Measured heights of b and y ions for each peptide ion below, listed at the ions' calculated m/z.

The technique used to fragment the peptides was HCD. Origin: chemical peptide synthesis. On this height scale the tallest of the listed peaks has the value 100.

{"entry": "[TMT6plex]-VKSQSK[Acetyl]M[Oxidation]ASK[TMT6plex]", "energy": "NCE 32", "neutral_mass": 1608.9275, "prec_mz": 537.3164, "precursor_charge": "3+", "masses": [534.345, 463.308, 681.380, 376.276, 672.424, 426.247, 457.334, 759.456, 465.285, 341.194, 544.366, 538.802, 469.763, 929.562, 574.321, 851.486, 229.170], "heights": [100, 76, 61, 40, 30, 24, 22, 22, 17, 15, 12, 11, 8, 8, 7, 4, 3], "ann": ["y3", "y2", "y4", "y1", "b4", "y5++", "b2", "b5", "b6++", "y4++", "b3", "b7++", "y6++", "b6", "b8++", "y5", "b2++"]}

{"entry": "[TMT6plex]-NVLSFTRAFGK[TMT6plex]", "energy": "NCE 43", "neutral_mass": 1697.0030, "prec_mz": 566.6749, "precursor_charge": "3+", "masses": [433.297, 344.213, 443.282, 643.398, 651.403, 580.366, 556.366, 790.466, 376.276, 524.311, 628.372, 891.514, 571.830, 677.906, 908.552, 454.779, 404.256, 633.364, 528.314, 661.875, 1142.652, 1255.736, 290.686, 559.830, 807.504, 1055.620, 1354.804], "heights": [100, 87, 87, 68, 68, 66, 64, 34, 28, 23, 18, 17, 16, 15, 8, 7, 6, 6, 4, 3, 3, 3, 2, 2, 2, 2, 2], "ann": ["y2", "b1", "b2", "b4", "y4", "y3", "b3", "b5", "y1", "b7++", "y9++", "b6", "y8++", "y10++", "y6", "y6++", "y5++", "b9++", "y7++", "b10++", "y8", "y9", "y3++", "b8++", "y5", "y7", "y10"]}

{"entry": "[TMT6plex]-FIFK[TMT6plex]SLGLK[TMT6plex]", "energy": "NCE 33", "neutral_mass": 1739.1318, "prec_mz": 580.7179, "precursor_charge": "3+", "masses": [597.886, 682.458, 546.381, 625.915, 682.939, 376.276, 541.344, 490.323, 377.239, 497.828, 746.497, 552.381, 659.465, 489.360, 637.391], "heights": [100, 89, 82, 75, 70, 46, 46, 41, 39, 37, 30, 23, 20, 16, 10], "ann": ["b6++", "y8++", "y3", "y7++", "b8++", "y1", "b5++", "b2", "b1", "b4++", "y5", "y6++", "y4", "y2", "b3"]}

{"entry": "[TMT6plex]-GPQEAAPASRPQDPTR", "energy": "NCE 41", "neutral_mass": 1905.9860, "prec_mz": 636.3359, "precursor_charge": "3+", "masses": [373.219, 767.894, 175.119, 641.346, 712.383, 783.420, 713.358, 287.192, 512.303, 597.825, 598.313, 633.831, 951.510, 710.381, 810.908, 866.944, 1038.542, 276.167, 384.244, 562.794], "heights": [100, 44, 28, 22, 17, 16, 14, 10, 10, 5, 3, 3, 3, 2, 2, 2, 2, 1, 1, 1], "ann": ["y3", "b13++", "y1", "b4", "b5", "b6", "y6", "b1", "b3", "b10++", "y11++", "y12++", "b8", "b12++", "y15++", "b15++", "b9", "y2", "b2", "y10++"]}

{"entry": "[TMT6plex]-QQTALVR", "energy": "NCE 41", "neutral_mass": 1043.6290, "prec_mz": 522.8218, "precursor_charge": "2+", "masses": [175.119, 658.372, 771.456, 587.335, 358.229, 559.356, 486.287, 687.415, 458.309, 870.525, 274.187], "heights": [100, 55, 32, 19, 14, 12, 11, 11, 7, 7, 6], "ann": ["y1", "b4", "b5", "b3", "b1", "y5", "b2", "y6", "y4", "b6", "y2"]}

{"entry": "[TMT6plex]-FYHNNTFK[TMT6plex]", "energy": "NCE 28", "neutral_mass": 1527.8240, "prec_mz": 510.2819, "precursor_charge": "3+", "masses": [523.344, 396.206, 453.227, 624.392, 376.276, 339.184, 503.751, 540.302, 677.361, 738.435, 852.478, 377.239, 577.285, 791.404, 262.176, 426.742, 312.700, 905.447], "heights": [100, 89, 73, 51, 50, 45, 37, 36, 36, 29, 7, 5, 4, 4, 3, 3, 1, 1], "ann": ["y2", "b4++", "b5++", "y3", "y1", "b3++", "b6++", "b2", "b3", "y4", "y5", "b1", "b7++", "b4", "y2++", "y5++", "y3++", "b5"]}

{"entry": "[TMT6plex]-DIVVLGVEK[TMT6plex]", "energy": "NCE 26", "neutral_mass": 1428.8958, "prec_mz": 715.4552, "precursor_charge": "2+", "masses": [661.408, 769.502, 656.418, 774.492, 557.350, 873.561, 376.276, 458.281, 345.197, 505.318, 972.629, 1054.635, 925.592, 1085.713, 826.524, 604.387], "heights": [100, 77, 73, 68, 60, 51, 41, 38, 33, 32, 32, 27, 21, 21, 19, 16], "ann": ["y4", "b5", "b4", "y5", "b3", "y6", "y1", "b2", "b1", "y2", "y7", "b8", "b7", "y8", "b6", "y3"]}

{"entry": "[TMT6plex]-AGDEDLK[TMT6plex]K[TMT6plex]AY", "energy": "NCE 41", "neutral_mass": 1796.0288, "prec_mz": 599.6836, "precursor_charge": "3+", "masses": [717.325, 473.256, 540.863, 610.376, 830.409, 662.897, 301.207, 594.337, 748.922, 602.298, 358.229, 967.634], "heights": [100, 65, 50, 27, 21, 18, 16, 13, 13, 11, 6, 6], "ann": ["b5", "b3", "y5++", "y3", "b6", "y7++", "b1", "b7++", "y9++", "b4", "b2", "y4"]}

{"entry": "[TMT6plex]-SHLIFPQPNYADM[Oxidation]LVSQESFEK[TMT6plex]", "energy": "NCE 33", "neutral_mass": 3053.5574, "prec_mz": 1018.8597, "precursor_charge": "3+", "masses": [827.498, 1083.552, 680.429, 739.419, 1052.609, 376.276, 567.345, 806.920, 868.461, 880.437, 1182.620, 505.318, 996.520, 454.261, 652.387, 713.888, 986.514, 526.808, 632.356, 936.979, 749.406, 1295.704, 340.718, 414.252, 317.202, 924.550, 1263.705, 462.779], "heights": [100, 80, 69, 45, 45, 43, 37, 35, 35, 31, 27, 22, 20, 18, 18, 16, 14, 12, 12, 10, 8, 8, 6, 6, 4, 4, 4, 2], "ann": ["b5", "y7", "b4", "y4", "b7", "y1", "b3", "b12++", "y5", "b13++", "y8", "y2", "y6", "b2", "y3", "b10++", "b15++", "b7++", "b9++", "b14++", "b11++", "y9", "b4++", "b5++", "b1", "b6", "b9", "b6++"]}